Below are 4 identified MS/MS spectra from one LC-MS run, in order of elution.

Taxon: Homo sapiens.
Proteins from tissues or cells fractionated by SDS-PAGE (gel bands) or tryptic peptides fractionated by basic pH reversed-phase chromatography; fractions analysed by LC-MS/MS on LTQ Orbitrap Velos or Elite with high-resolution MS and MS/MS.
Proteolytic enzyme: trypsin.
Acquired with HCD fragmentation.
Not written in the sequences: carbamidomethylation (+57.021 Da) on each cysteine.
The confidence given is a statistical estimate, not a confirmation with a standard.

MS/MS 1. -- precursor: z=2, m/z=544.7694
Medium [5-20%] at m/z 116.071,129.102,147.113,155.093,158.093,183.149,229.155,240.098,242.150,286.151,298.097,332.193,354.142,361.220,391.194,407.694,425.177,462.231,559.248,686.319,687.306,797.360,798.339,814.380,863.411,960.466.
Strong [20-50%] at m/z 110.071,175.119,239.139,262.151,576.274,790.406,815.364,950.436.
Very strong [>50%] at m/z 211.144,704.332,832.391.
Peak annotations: 175.119 (y1 +R), 262.151 (y2 +S), 391.194 (y3 +E), 462.231 (y4 +A), 576.274 (y5 +N), 704.332 (y6 +Q), 832.391 (y7 +Q), 158.093 (y1-NH3), 559.248 (y5-NH3), 686.319 (y6-H2O), 687.306 (y6-NH3), 814.380 (y7-H2O), 815.364 (y7-NH3), 407.694 (y7-H2O++), 239.139 (b2-H2O), 116.071 (a1), 229.155 (a2), 242.150 (int. LQ)
Ranking:
1. [Acetyl]-TLQQNAESR, 0.99
Mass error: -1.4 ppm
Explained intensity: 60%
Organism: Homo sapiens

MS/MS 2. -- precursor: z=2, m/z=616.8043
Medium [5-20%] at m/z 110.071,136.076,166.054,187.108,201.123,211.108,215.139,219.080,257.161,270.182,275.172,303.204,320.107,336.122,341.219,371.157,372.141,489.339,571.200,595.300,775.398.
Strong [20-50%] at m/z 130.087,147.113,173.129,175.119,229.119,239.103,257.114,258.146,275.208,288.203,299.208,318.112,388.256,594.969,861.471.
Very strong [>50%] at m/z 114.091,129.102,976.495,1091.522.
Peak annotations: 147.113 (y1 +K), 275.208 (y2 +K), 489.339 (y4 +TI), 861.471 (y7 +NEE), 976.495 (y8 +D), 1091.522 (y9 +D), 257.114 (b2 +[Acetyl]-VD), 372.141 (b3 +D), 129.102 (y1-H2O), 130.087 (y1-NH3), 239.103 (b2-H2O), 114.091 (a1), 229.119 (a2), 215.139 (int. TI)
Ranking:
1. [Acetyl]-VDDNEETIKK, 0.99
Mass error: +0.7 ppm
Explained intensity: 51%
Organism: Homo sapiens

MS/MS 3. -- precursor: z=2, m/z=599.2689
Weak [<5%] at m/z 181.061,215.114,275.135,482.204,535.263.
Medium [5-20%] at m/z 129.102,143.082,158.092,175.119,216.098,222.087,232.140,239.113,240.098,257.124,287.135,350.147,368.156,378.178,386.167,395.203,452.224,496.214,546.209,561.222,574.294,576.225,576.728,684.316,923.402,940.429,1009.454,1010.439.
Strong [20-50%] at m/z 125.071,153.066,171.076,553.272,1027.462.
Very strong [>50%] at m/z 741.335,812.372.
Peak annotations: 175.119 (y1 +R), 232.140 (y2 +G), 395.203 (y3 +Y), 452.224 (y4 +G), 553.272 (y5 +T), 684.316 (y6 +M), 741.335 (y7 +G), 812.372 (y8 +A), 940.429 (y9 +Q), 1027.462 (y10 +S), 171.076 (b2 +[Acetyl]-GA), 386.167 (b4 +SQ), 158.092 (y1-NH3), 215.114 (y2-NH3), 378.178 (y3-NH3), 535.263 (y5-H2O), 923.402 (y9-NH3), 1009.454 (y10-H2O), 1010.439 (y10-NH3), 153.066 (b2-H2O), 240.098 (b3-H2O), 368.156 (b4-H2O), 496.214 (b6-H2O), 143.082 (a2), 216.098 (int. SQ), 257.124 (int. QAG), 287.135 (int. ASQ)
Ranking:
1. [Acetyl]-GASQAGMTGYGR, 0.99
Mass error: -1.0 ppm
Explained intensity: 83%
Organism: Homo sapiens

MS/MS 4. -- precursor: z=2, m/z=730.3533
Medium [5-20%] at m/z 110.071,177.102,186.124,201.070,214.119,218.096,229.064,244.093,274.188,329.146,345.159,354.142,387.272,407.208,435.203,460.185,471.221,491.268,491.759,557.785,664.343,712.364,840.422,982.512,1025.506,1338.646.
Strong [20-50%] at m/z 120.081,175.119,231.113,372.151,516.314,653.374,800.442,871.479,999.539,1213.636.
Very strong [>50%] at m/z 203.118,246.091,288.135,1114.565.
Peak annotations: 175.119 (y1 +R), 274.188 (y2 +V), 387.272 (y3 +L), 516.314 (y4 +E), 653.374 (y5 +H), 800.442 (y6 +F), 871.479 (y7 +A), 999.539 (y8 +Q), 1114.565 (y9 +D), 557.785 (y9++), 1213.636 (y10 +V), 664.343 (y11++ +N), 246.091 (b2 +MN), 345.159 (b3 +V), 460.185 (b4 +D), 982.512 (y8-NH3), 491.268 (y8-H2O++), 491.759 (y8-NH3++), 229.064 (b2-NH3), 218.096 (a2), 186.124 (int. NV-CO), 214.119 (int. NV), 244.093 (int. DQ), 329.146 (int. NVD), 110.071 (H immonium), 120.081 (F immonium)
Ranking:
1. MNVDQAFHELVR selected as M+1, 0.90
Explained intensity: 65%
Organism: Homo sapiens